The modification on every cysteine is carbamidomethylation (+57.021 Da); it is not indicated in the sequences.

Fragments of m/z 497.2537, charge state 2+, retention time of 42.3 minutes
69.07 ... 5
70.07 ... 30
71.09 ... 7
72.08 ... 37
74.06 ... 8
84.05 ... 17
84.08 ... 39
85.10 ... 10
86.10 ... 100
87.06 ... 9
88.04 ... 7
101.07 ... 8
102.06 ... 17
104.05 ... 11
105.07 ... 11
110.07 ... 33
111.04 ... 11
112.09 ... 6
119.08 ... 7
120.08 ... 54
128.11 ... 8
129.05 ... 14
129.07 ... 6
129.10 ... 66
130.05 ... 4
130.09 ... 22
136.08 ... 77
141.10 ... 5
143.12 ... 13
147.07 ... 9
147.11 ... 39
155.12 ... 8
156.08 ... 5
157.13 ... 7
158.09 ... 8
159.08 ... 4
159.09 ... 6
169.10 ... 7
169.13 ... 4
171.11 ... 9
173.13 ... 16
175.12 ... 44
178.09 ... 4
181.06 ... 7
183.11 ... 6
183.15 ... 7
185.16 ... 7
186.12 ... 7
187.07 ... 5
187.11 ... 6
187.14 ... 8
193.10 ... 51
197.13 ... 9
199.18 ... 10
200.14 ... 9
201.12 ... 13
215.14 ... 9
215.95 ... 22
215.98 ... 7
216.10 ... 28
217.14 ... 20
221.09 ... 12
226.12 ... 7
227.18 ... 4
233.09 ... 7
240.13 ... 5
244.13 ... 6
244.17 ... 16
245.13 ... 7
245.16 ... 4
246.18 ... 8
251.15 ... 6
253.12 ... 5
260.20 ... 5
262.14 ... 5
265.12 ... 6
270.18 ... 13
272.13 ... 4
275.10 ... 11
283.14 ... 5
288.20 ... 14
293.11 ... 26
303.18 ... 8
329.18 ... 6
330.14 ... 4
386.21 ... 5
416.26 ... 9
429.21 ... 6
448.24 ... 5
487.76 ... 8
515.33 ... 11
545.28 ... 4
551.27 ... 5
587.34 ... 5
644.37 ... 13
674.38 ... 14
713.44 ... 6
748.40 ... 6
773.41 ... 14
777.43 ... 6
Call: GYEEVLQR
Est. probability: 99%
Chemical formula: C43H68N12O15; Calculated monoisotopic mass: 992.4927 Da; Precursor error: +0.1 ppm; Cleavages seen: 6 of 7; Precursor neutral mass: 992.493 Da
Fragment matches: 175.12 [y1 +R], 303.18 [y2 +Q], 416.26 [y3 +L], 515.33 [y4 +V], 644.37 [y5 +E], 773.41 [y6 +E], 221.09 [b2 +GY], 158.09 [y1-NH3], 193.10 [a2], 72.08 [imm. V], 84.05 [imm. E-H2O], 86.10 [imm. L/I], 101.07 [imm. Q], 102.06 [imm. E], 112.09 [imm. R-NH3], 136.08 [imm. Y]

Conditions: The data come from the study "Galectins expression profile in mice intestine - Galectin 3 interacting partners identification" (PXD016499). Species sampled: Mus musculus. Experimental condition: strain: C57BL/6; material: jejunum enterocytes. Proteins were proteolysed with trypsin. Method used for fragmentation: HCD.